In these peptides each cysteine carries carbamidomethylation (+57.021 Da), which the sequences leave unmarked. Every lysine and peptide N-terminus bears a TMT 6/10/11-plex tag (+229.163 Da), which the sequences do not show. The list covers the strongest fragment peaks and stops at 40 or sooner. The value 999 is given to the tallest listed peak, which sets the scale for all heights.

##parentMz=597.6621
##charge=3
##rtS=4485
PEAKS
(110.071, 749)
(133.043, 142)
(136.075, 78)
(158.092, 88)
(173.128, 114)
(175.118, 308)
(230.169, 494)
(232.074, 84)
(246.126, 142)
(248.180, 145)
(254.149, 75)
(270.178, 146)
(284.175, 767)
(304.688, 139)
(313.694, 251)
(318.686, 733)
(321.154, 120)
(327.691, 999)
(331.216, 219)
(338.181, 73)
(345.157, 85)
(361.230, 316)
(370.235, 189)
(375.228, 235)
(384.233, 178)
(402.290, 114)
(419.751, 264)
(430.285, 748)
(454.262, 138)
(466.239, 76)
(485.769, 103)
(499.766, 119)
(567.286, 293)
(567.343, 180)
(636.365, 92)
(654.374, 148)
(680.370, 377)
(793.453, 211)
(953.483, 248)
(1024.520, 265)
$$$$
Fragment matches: 175.118 -> y1, 338.181 -> y2, 466.239 -> y3, 567.286 -> y4, 680.370 -> y5, 793.453 -> y6, 953.483 -> y7, 1024.520 -> y8, 331.216 -> b1, 430.285 -> b2, 567.343 -> b3, 284.175 -> b3(2+), 654.374 -> b4, 327.691 -> b4(2+), 384.233 -> b5(2+), 419.751 -> b6(2+), 499.766 -> b7(2+), 158.092 -> y1-NH3, 321.154 -> y2-NH3, 636.365 -> b4-H2O, 318.686 -> b4-H2O(2+), 375.228 -> b5-H2O(2+), 402.290 -> a2, 232.074 -> AC internal, 345.157 -> LAC internal, 110.071 -> immonium H, 133.043 -> immonium C(cam), 136.075 -> immonium Y, 230.169 -> cleaved tag
Suggested sequence: TVHSLACLLTQYR (99%)
Elemental formula: C76[13C]4H132N21[15N]O22S
Monoisotopic mass: 1789.9712 Da
Source protein: Multifunctional protein CAD (Cad, B2RQC6)
Position in protein: 2086-2098
Taxon: Mus musculus
Neutral mass: 1789.964 Da
Stretches of unproven order: none

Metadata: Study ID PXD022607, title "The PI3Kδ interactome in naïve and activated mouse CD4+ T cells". The sample comes from Mus musculus. Experimental condition: material: CD4+ T cell blasts; extract: streptavidin affinity purification; mixed: p110δ-AviTag vs control pull-down, unstimulated vs TCR-stimulated. The protease used was trypsin. Setup: Q Exactive Plus, HCD.